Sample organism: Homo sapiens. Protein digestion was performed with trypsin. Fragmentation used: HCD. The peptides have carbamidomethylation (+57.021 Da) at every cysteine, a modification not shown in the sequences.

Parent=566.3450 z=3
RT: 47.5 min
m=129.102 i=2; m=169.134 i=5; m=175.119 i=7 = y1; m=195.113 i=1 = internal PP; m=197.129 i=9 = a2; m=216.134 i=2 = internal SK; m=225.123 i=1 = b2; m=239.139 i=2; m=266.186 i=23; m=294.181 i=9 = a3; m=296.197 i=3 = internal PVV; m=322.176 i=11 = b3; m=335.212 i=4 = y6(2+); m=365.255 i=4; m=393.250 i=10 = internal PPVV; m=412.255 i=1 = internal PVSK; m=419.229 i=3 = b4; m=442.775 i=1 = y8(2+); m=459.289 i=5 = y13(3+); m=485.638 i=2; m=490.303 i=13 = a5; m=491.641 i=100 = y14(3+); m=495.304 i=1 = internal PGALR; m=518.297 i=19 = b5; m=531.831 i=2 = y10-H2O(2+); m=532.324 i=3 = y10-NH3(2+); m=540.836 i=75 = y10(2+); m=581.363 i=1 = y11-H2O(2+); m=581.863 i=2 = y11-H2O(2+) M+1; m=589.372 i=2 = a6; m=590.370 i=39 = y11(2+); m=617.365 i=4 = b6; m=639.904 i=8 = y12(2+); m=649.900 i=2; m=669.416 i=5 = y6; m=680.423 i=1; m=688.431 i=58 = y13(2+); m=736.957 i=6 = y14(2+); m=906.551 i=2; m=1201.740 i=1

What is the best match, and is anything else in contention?
1. (pyro)-QLPPVVPVSKPGALRR (prob. 99%)